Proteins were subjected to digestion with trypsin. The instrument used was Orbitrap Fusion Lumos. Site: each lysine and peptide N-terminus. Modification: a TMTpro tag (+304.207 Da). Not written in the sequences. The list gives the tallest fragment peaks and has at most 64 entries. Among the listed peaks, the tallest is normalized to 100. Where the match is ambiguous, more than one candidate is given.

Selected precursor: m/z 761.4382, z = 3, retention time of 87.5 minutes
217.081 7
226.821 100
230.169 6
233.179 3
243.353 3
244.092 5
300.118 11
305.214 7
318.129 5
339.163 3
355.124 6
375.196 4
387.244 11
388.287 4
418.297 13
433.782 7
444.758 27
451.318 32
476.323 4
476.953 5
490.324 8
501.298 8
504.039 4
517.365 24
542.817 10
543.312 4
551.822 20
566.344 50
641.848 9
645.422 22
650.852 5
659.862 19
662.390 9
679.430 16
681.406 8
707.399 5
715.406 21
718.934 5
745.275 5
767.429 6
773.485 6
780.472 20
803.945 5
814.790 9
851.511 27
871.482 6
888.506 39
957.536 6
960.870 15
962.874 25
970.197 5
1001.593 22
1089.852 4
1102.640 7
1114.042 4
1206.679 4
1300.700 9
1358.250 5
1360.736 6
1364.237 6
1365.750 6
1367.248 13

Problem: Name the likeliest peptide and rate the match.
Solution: LVQQDLTDTLATLDK [99%]

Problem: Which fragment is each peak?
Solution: internal-TDT-H2O (300.118) | intact tag (305.214) | internal-TDT (318.129) | b1 (418.297) | y1 (451.318) | b2 (517.365) | y2 (566.344) | b3 (645.422) | y3 (679.430) | b4 (773.485) | y4 (780.472) | y5 (851.511) | b5-NH3 (871.482) | b5 (888.506) | b6 (1001.593) | b7 (1102.640) | b9-H2O (1300.700)

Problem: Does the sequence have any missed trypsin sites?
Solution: No.